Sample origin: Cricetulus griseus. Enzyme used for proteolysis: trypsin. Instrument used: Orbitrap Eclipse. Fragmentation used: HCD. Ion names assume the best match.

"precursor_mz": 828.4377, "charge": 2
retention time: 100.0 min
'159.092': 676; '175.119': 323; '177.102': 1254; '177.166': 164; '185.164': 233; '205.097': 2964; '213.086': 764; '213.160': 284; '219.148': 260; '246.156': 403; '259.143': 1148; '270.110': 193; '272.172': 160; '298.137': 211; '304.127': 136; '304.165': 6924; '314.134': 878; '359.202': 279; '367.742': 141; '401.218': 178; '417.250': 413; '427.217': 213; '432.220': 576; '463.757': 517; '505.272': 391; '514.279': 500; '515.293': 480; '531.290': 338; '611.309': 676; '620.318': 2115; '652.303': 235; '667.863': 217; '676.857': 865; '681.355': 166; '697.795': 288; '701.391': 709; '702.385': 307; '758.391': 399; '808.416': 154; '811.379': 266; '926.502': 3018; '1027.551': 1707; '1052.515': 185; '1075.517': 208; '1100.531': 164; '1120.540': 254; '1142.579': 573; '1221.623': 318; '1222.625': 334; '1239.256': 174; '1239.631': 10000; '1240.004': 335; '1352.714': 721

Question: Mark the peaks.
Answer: y(1)+ +R (175.12); y(2)+ +A (246.16); y(4)+ +GE (432.22); y(5)+ +V (531.29); y(7)+ +GL (701.39); y(9)+ +PQ (926.50); y(9)++ (463.76); y(10)+ +T (1027.55); y(10)++ (514.28); y(11)+ +D (1142.58); y(12)+ +P (1239.63); y(12)++ (620.32); y(13)+ +L (1352.71); y(13)++ (676.86); b(2)+ +GF (205.10); b(3)+ +V (304.17); b(4)+ +L (417.25); y(10)-H2O++ (505.27); y(12)-H2O+ (1221.62); a(2)+ (177.10); int VL-CO (185.16); int PD (213.09); int VL (213.16); int PDT (314.13); int LPDT (427.22); y(12)-H2O+ isotope (1222.63)

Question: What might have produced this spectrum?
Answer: GFVLPDTPQGLVGEAR
Confidence: 0.99

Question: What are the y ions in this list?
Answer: y1, y2, y4, y5, y7, y9, y10, y11, y12 and y13.